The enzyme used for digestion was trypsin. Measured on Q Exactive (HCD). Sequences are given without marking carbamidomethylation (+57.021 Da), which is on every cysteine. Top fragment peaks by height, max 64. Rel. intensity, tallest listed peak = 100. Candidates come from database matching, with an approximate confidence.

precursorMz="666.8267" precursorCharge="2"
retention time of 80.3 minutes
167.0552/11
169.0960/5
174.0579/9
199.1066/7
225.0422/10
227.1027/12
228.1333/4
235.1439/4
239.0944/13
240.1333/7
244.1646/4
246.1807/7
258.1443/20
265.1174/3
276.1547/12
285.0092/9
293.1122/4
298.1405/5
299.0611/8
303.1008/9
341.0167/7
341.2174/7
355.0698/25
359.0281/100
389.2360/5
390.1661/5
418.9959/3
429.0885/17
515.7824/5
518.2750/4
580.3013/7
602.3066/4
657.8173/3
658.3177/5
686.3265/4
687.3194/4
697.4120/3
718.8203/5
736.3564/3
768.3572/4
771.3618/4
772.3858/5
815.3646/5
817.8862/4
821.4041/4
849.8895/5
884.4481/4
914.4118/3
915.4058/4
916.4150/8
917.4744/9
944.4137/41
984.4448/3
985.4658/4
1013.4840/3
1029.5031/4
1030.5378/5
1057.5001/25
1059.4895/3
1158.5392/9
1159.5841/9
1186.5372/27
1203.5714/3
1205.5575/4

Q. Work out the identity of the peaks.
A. {"174.0579": "b(1)", "258.1443": "y(2)-H2O", "276.1547": "y(2)", "303.1008": "b(2)", "389.2360": "y(3)", "515.7824": "y(8)^2", "518.2750": "y(4)", "580.3013": "y(9)^2", "657.8173": "prec-H2O^2", "658.3177": "prec-NH3^2", "686.3265": "b(5)", "815.3646": "b(6)", "916.4150": "a(7)", "917.4744": "y(7)", "944.4137": "b(7)", "1029.5031": "a(8)", "1030.5378": "y(8)", "1057.5001": "b(8)", "1158.5392": "a(9)", "1159.5841": "y(9)", "1186.5372": "b(9)"}

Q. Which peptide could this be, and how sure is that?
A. [+42.0106]-MEINREEIEK (secure, 99%)